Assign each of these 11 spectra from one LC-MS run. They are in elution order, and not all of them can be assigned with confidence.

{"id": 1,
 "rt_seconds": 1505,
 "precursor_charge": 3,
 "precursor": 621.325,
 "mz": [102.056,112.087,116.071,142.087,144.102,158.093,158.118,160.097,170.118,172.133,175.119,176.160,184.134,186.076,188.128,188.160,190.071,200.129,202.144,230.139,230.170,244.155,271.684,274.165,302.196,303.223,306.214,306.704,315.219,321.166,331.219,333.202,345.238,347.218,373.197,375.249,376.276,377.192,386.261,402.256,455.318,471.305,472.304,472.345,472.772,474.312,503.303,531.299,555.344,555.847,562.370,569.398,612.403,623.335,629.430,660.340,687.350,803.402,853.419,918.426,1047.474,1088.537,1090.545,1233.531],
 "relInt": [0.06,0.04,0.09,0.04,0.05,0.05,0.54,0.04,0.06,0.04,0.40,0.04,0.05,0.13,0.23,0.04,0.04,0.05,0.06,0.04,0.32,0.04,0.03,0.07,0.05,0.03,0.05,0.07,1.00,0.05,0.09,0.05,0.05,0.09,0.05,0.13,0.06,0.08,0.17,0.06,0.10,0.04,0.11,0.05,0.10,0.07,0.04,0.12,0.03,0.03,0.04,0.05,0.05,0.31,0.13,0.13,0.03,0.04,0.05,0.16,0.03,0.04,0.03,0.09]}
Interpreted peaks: 175.119: y1 +R, 629.430: y3 +PK(tmt), 315.219: y3(2+), 472.772: y6(2+) +EAD, 331.219: b1 +(tmt)-T, 402.256: b2 +A, 531.299: b3 +E, 660.340: b4 +E, 803.402: b5 +E(me), 918.426: b6 +D, 1047.474: b7 +E, 1233.531: b9 +AD, 158.093: y1-NH3, 612.403: y3-NH3, 306.704: y3-NH3(2+), 303.223: a1, 503.303: a3, 102.056: immonium E, 112.087: immonium R-NH3, 230.170: intact tag
Best match: (tmt)-TAEEE(me)DEADPK(tmt)R
How sure: very likely
Formula: C72[13C]8H130N18[15N]2O30; Share of listed intensity explained: 46%; From protein: Parathymosin (Ptms, Q9D0J8); Neutral mass: 1860.953 Da

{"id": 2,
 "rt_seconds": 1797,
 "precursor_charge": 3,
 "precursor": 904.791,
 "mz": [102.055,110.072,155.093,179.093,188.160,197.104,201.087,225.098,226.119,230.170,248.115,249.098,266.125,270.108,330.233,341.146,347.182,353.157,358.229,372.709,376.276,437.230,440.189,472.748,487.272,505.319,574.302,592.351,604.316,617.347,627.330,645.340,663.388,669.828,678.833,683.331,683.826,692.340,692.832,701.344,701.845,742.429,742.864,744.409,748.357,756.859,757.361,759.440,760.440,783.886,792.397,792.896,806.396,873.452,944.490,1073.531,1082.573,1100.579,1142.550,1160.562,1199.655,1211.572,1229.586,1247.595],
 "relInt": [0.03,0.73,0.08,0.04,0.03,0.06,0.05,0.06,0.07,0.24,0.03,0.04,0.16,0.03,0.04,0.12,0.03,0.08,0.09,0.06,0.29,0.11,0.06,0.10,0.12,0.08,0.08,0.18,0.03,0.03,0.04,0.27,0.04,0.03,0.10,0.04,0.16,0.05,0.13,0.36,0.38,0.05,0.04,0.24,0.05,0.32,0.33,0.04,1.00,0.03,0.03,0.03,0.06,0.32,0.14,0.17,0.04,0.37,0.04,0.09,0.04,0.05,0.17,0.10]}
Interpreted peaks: 376.276: y1 +K(tmt), 505.319: y2 +E, 592.351: y3 +S, 663.388: y4 +A, 760.440: y5 +P, 1100.579: y8 +PQD, 1199.655: y9 +V, 358.229: b1 +(tmt)-Q, 487.272: b2 +E, 574.302: b3 +S, 645.340: b4 +A, 744.409: b5 +V, 873.452: b6 +E, 944.490: b7 +A, 1073.531: b8 +E, 1160.562: b9 +S, 1247.595: b10 +S, 692.832: b11(2+) +H, 756.859: b12(2+) +Q, 806.396: b13(2+) +V, 742.429: y5-H2O, 1082.573: y8-H2O, 627.330: b4-H2O, 1142.550: b9-H2O, 1229.586: b10-H2O, 683.826: b11-H2O(2+), 330.233: a1, 617.347: a4, 197.104: int SH-CO, 201.087: int EA, 225.098: int SH, 226.119: int PQ, 266.125: int HQ, 341.146: int PQD, 353.157: int SHQ, 440.189: int SSHQ, 102.055: immonium E, 110.072: immonium H, 230.170: intact tag, 757.361: b12(2+) M+1
Best match: (tmt)-QESAVEAESSHQVPQDPASEK(tmt) picked at isotope +1
How sure: near certain
Formula: C108[13C]8H185N29[15N]2O43; Share of listed intensity explained: 79%; From protein: Transforming, acidic coiled-coil containing protein 2 (Tacc2, E9Q8T1); Neutral mass: 2711.351 Da (M+1 peak)

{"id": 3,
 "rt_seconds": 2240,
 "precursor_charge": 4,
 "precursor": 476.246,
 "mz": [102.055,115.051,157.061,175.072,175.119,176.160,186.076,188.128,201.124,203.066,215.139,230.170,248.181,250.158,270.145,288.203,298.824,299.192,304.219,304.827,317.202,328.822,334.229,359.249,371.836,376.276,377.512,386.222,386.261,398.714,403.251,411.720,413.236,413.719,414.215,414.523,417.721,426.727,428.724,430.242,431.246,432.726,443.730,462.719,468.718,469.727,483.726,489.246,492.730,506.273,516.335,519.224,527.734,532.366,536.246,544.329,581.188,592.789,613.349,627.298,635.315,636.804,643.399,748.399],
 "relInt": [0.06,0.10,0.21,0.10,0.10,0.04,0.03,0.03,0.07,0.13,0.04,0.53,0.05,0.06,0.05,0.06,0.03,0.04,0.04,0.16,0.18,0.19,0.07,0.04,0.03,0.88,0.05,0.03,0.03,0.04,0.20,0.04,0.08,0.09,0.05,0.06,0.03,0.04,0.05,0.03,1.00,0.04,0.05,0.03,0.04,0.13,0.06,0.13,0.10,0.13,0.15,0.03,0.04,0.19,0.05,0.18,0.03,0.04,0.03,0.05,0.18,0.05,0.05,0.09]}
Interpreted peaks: 376.276: y1 +K(tmt), 532.366: y3 +GV, 536.246: y7(2+), 592.789: y8(2+) +L, 317.202: b1 +(tmt)-S, 431.246: b2 +N, 544.329: b3 +I, 359.249: y1-NH3, 643.399: y4-H2O, 527.734: y7-NH3(2+), 627.298: y9-H2O(2+), 413.236: b2-H2O, 414.215: b2-NH3, 613.349: b4-H2O, 403.251: a2, 516.335: a3, 157.061: int SS-H2O, 175.072: int SS, 201.124: int IS, 102.055: immonium E, 230.170: intact tag
Best match: (tmt)-SNISSLDEQEGVK(tmt) with a potassium ion in place of a proton (+37.956 Da); the site is not settled
How sure: very likely
From protein: Gamma-glutamylcyclotransferase (Ggct, Q9D7X8); Neutral mass: 1900.955 Da

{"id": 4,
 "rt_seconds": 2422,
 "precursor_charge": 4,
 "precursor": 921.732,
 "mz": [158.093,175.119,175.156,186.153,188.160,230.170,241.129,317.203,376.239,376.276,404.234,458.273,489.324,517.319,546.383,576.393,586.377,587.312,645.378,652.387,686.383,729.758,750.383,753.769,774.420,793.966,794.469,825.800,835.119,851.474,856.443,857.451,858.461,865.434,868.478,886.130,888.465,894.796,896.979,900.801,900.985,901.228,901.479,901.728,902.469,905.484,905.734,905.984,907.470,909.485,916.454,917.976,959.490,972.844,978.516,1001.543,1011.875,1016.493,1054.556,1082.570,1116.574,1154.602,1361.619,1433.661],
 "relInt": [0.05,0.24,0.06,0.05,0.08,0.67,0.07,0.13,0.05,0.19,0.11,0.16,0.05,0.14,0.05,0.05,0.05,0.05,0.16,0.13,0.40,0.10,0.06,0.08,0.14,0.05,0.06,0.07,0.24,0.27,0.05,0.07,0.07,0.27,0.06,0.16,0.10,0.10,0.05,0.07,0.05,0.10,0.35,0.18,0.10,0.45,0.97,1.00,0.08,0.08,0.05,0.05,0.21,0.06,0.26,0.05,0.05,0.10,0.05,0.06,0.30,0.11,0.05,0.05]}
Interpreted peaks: 175.119: y1 +R, 750.383: y6, 894.796: y19(3+), 317.203: b1 +(tmt)-S, 404.234: b2 +S, 517.319: b3 +L, 645.378: b4 +Q, 774.420: b5 +E, 888.465: b6 +N, 1001.543: b7 +L, 1116.574: b8 +D, 793.966: b10(2+) +LK(tmt), 851.474: b11(2+) +D, 729.758: b13(3+) +K(tmt)Q, 868.478: b17(3+), 978.516: b20(3+) +NTD, 1054.556: b22(3+) +VE, 158.093: y1-NH3, 458.273: y4-CH4SO, 587.312: y5-CH4SO, 686.383: y6-CH4SO, 1361.619: y12-CH4SO, 376.239: a2, 489.324: a3, 905.484: precursor-CH4SO(4+), 586.377: int DLK(tmt), 230.170: intact tag, 794.469: b10(2+) M+1, 905.734: precursor-CH4SO(4+) M+1, 905.984: precursor-CH4SO(4+) M+2
Best match: (tmt)-SSLQENLDLK(tmt)DK(tmt)QASEENTDVETVM(ox)R picked at isotope +1
How sure: very likely
Formula: C145[13C]12H263N38[15N]3O57S; Share of listed intensity explained: 65%; From protein: Supervillin (Svil, Q8K4L3); Neutral mass: 3682.899 Da (M+1 peak)

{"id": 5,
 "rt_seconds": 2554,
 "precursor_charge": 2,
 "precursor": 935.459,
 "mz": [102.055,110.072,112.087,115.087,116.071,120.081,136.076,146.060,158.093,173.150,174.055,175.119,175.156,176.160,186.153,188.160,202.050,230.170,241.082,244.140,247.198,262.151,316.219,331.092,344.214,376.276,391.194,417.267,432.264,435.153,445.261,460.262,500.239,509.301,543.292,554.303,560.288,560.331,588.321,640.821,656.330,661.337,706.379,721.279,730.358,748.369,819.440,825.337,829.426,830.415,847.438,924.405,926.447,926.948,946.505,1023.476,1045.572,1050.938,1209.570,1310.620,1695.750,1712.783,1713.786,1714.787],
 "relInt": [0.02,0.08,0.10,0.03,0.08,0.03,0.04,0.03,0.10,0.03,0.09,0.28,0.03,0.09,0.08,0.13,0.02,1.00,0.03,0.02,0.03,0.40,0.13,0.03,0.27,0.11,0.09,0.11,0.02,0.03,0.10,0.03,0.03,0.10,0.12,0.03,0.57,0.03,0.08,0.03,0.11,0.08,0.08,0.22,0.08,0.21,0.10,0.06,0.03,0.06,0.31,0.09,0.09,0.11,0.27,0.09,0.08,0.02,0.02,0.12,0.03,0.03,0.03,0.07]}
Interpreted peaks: 175.119: y1 +R, 262.151: y2 +S, 391.194: y3 +E, 825.337: y6 +SW(diox)E, 924.405: y7 +V, 1023.476: y8 +V, 1209.570: y10 +SV, 1310.620: y11 +T, 344.214: b1 +(tmt)-N, 445.261: b2 +T, 560.288: b3 +D, 661.337: b4 +T, 748.369: b5 +S, 847.438: b6 +V, 946.505: b7 +V, 1045.572: b8 +V, 158.093: y1-NH3, 244.140: y2-H2O, 721.279: y5-NH3, 730.358: b5-H2O, 829.426: b6-H2O, 830.415: b6-NH3, 316.219: a1, 417.267: a2, 819.440: a6, 926.447: precursor-H2O(2+), 926.948: precursor-NH3(2+), 435.153: int SW(diox)E, 102.055: immonium E, 112.087: immonium R-NH3, 230.170: intact tag
Best match: (tmt)-NTDTSVVVSW(diox)EESR
How sure: very likely
Formula: C75[13C]4H125N20[15N]O31; Share of listed intensity explained: 75%; From protein: Myomesin-1 (Myom1, Q62234); Neutral mass: 1868.903 Da

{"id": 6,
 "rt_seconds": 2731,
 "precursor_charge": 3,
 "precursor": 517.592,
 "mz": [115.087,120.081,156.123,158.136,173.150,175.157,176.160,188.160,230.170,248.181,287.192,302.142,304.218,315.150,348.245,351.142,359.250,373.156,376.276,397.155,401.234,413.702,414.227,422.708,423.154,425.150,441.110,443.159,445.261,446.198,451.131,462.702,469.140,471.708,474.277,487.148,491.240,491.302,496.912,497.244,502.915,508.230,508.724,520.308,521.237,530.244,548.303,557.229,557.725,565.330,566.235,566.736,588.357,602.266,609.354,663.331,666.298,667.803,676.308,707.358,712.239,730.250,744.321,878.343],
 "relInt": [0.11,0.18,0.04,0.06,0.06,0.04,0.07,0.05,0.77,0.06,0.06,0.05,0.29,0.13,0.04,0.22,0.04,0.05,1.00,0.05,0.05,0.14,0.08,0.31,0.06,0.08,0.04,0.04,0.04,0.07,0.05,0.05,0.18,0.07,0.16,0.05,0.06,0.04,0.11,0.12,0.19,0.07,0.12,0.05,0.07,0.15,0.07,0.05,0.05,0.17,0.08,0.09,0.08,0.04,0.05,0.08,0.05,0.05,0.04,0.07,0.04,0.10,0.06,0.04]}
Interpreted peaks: no assignments
Best match: not identified
Neutral mass: 1549.754 Da

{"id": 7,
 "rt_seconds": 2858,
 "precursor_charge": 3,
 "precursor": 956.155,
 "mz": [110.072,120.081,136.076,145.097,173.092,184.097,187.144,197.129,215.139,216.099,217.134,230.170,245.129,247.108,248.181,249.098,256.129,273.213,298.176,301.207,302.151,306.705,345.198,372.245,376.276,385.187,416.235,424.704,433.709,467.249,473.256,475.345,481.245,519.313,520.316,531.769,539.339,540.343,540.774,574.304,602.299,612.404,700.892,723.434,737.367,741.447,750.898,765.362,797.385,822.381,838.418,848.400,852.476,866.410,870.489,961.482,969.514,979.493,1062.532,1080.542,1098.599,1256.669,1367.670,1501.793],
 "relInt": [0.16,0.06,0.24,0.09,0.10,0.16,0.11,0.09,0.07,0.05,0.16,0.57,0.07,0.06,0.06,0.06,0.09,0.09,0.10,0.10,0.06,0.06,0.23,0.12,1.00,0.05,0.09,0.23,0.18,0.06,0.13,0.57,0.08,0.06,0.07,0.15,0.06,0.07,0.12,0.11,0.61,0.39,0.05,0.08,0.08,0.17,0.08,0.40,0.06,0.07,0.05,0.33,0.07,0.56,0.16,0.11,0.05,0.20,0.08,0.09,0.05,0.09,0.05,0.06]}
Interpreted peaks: 376.276: y1 +K(tmt), 475.345: y2 +V, 612.404: y3 +H, 306.705: y3(2+), 741.447: y4 +E, 870.489: y5 +E, 1098.599: y6 +K(succ), 1256.669: y8 +GT, 750.898: y10(2+) +PF, 345.198: b1 +(tmt)-D, 416.235: b2 +A, 473.256: b3 +G, 602.299: b4 +E, 765.362: b5 +Y, 866.410: b6 +T, 979.493: b7 +I, 1080.542: b8 +T, 723.434: y4-H2O, 852.476: y5-H2O, 848.400: b6-H2O, 961.482: b7-H2O, 1062.532: b8-H2O, 574.304: a4, 737.367: a5, 838.418: a6, 145.097: int TA-CO, 173.092: int TA, 187.144: int TI-CO, 197.129: int TI-H2O, 215.139: int TI, 216.099: int TN, 217.134: int PF-CO, 245.129: int PF, 302.151: int PFG, 110.072: immonium H, 120.081: immonium F, 136.076: immonium Y, 230.170: intact tag
Best match: (tmt)-DAGEYTITATNPFGTK(succ)EEHVK(tmt)
How sure: very likely
Formula: C121[13C]8H198N28[15N]2O43; Share of listed intensity explained: 76%; From protein: Titin (Ttn, A2ASS6); Neutral mass: 2865.443 Da

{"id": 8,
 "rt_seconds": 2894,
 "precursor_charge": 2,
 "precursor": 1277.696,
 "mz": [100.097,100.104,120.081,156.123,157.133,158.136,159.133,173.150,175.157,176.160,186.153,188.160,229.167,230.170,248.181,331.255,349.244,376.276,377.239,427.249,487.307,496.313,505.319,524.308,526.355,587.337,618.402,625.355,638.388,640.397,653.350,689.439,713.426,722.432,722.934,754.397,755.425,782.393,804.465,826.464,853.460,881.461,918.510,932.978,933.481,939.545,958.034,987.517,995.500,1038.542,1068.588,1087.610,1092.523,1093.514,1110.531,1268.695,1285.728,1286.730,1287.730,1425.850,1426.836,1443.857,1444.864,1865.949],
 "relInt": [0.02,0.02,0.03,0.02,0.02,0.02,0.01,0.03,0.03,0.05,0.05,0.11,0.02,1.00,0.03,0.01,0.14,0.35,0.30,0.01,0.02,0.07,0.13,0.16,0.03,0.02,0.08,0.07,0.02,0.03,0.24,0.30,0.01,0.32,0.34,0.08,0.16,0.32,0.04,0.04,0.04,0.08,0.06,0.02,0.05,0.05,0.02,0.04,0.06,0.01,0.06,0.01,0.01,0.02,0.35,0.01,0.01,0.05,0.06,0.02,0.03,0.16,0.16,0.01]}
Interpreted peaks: 376.276: y1 +K(tmt), 505.319: y2 +E, 618.402: y3 +L, 689.439: y4 +A, 804.465: y5 +D, 918.510: y6 +N, 1443.857: y9 +PAK(tmt), 722.432: y9(2+), 377.239: b1 +(tmt)-F, 524.308: b2 +F, 653.350: b3 +E, 782.393: b4 +E, 881.461: b5 +V, 995.500: b6 +N, 1110.531: b7 +D, 932.978: b12(2+), 487.307: y2-H2O, 1425.850: y9-H2O, 1426.836: y9-NH3, 713.426: y9-H2O(2+), 1092.523: b7-H2O, 1093.514: b7-NH3, 349.244: a1, 496.313: a2, 625.355: a3, 754.397: a4, 526.355: int PAK(tmt), 587.337: int K(tmt)ND, 640.397: int PAK(tmt)N, 755.425: int PAK(tmt)ND, 826.464: int PAK(tmt)NDA, 120.081: immonium F, 230.170: intact tag, 722.934: y9(2+) M+1, 933.481: b12(2+) M+1, 1444.864: y9 M+1
Best match: (tmt)-FFEEVNDPAK(tmt)NDALEK(tmt) picked at isotope +1
How sure: near certain
Formula: C107[13C]12H184N23[15N]3O35; Share of listed intensity explained: 86%; From protein: Very long-chain specific acyl-CoA dehydrogenase, mitochondrial (Acadvl, P50544); Neutral mass: 2553.377 Da (M+1 peak)

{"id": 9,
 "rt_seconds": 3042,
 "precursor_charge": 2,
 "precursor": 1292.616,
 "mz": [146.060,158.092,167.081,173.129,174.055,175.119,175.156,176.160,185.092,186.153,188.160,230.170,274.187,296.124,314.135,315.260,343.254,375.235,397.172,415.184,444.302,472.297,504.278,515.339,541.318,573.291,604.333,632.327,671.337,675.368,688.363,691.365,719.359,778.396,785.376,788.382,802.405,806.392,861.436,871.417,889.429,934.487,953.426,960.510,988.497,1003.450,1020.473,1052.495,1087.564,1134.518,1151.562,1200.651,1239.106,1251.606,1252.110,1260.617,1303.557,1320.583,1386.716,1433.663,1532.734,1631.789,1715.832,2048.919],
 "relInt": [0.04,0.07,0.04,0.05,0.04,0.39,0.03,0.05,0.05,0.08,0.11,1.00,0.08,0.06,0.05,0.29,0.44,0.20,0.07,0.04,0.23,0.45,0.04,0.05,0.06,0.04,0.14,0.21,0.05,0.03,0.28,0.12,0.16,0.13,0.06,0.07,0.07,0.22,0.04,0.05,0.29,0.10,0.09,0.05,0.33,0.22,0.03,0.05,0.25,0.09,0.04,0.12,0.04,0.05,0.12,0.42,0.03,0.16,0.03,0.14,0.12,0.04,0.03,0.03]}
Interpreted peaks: 175.119: y1 +R, 274.187: y2 +V, 375.235: y3 +T, 504.278: y4 +E, 688.363: y6 +PS, 802.405: y7 +N, 1020.473: y8 +W(diox), 1134.518: y9 +N, 1320.583: y11 +GE, 1433.663: y12 +L, 1532.734: y13 +V, 1631.789: y14 +V, 343.254: b1 +(tmt)-L, 472.297: b2 +E, 632.327: b3 +C(cam), 719.359: b4 +S, 806.392: b5 +S, 953.426: b6 +M(ox), 1052.495: b7 +V, 1151.562: b8 +V, 158.092: y1-NH3, 671.337: y6-NH3, 785.376: y7-NH3, 1003.450: y8-NH3, 1303.557: y11-NH3, 788.382: b5-H2O, 889.429: b6-CH4SO, 988.497: b7-CH4SO, 1087.564: b8-CH4SO, 1200.651: b9-CH4SO, 1386.716: b11-CH4SO, 315.260: a1, 444.302: a2, 604.333: a3, 691.365: a4, 778.396: a5, 1260.617: precursor-CH4SO(2+), 167.081: int PS-H2O, 185.092: int PS, 296.124: int PSE-H2O, 314.135: int PSE, 415.184: int PSET, 230.170: intact tag
Best match: (tmt)-LEC(cam)SSM(ox)VVLGENW(diox)NPSETVR
How sure: very likely
Formula: C105[13C]4H175N28[15N]O39S2; Share of listed intensity explained: 86%; From protein: N-lysine methyltransferase SMYD2 (Smyd2, Q8R5A0); Neutral mass: 2583.217 Da

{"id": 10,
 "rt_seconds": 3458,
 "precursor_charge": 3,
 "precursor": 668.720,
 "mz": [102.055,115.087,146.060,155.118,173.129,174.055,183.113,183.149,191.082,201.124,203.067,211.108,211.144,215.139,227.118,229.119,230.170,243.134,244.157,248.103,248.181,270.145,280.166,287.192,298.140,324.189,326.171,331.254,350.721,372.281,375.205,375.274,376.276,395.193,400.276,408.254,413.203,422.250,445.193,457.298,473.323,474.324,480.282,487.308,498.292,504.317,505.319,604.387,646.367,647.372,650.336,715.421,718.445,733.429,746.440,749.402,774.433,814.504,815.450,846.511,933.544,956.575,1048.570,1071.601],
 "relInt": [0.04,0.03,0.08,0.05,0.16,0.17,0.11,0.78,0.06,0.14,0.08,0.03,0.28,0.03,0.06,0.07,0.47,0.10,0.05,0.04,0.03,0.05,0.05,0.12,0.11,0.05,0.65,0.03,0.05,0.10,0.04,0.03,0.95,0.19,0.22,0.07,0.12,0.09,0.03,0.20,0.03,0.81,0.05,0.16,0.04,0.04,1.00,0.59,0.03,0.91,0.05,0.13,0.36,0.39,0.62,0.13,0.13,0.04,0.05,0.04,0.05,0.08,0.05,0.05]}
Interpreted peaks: 376.276: y1 +K(tmt), 505.319: y2 +E, 604.387: y3 +V, 733.429: y4 +E, 846.511: y5 +L, 933.544: y6 +S, 1048.570: y7 +D, 774.433: y11(2+), 287.192: b1 +(tmt)-G, 400.276: b2 +I, 457.298: b3 +G, 647.372: b4 +W(kyn), 746.440: b5 +V, 956.575: b7 +PI, 1071.601: b8 +D, 487.308: y2-H2O, 244.157: y2-H2O(2+), 715.421: y4-H2O, 372.281: a2, 718.445: a5, 173.129: int SL-CO, 183.113: int SL-H2O, 183.149: int PI-CO, 201.124: int SL, 203.067: int DS, 211.144: int PI, 215.139: int LE-CO, 229.119: int ID, 243.134: int LE, 248.103: int GW(kyn), 326.171: int PID, 413.203: int PIDS, 445.193: int DSLE, 102.055: immonium E, 230.170: intact tag
Best match: (tmt)-GIGW(kyn)VPIDSLEVEK(tmt)
How sure: very likely
Formula: C86[13C]8H152N18[15N]2O27; Share of listed intensity explained: 78%; From protein: Nebulin (Neb, A0A571BF58); Neutral mass: 2003.138 Da

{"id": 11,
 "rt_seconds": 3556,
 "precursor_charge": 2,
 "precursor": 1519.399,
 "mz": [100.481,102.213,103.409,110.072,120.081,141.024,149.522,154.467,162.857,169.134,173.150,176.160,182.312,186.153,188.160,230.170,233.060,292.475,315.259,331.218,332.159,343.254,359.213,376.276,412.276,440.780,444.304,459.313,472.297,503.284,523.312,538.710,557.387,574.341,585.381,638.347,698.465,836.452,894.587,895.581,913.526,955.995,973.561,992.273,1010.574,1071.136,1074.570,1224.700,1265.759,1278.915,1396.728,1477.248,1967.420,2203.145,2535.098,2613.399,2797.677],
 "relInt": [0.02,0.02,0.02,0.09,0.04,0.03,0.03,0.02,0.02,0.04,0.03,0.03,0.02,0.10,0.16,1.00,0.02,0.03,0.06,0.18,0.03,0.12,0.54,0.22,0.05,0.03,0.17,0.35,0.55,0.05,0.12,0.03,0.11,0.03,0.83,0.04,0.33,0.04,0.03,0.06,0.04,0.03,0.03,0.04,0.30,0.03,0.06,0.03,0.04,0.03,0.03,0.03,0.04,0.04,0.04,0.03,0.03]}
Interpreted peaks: 376.276: y1 +K(tmt), 523.312: y2 +M(ox), 1074.570: y7, 359.213: b1 +(tmt)-E, 472.297: b2 +L, 585.381: b3 +L, 698.465: b4 +L, 894.587: b6 +PV, 459.313: y2-CH4SO, 574.341: y3-CH4SO, 913.526: y6-CH4SO, 1010.574: y7-CH4SO, 331.218: a1, 444.304: a2, 557.387: a3, 895.581: int PVLIK(tmt)D, 230.170: intact tag
Best match: (tmt)-ELLLPVLIK(tmt)DQLEPPEIDM(ox)K(tmt) picked at isotope +1
How sure: very likely
Formula: C131[13C]12H241N26[15N]3O39S; Share of listed intensity explained: 75%; From protein: Titin (Ttn, A2ASS6); Neutral mass: 3036.783 Da (M+1 peak)

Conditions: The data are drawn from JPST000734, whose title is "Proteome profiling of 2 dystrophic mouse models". The sample under study is from Mus musculus. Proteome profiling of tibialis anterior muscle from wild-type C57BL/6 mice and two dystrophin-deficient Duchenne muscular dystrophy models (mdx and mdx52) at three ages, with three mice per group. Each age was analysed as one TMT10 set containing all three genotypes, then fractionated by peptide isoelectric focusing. Sample details: strain: C57BL/6 background; material: tibialis anterior muscle; health: mixed: healthy and Duchenne muscular dystrophy models; time: 16 weeks of age; multiplexed genotypes: wild type, mdx, mdx52 (3 mice each); fraction: IEF fraction 31. The digest was prepared with trypsin. Precursors were fragmented using HCD; instrument: Q Exactive.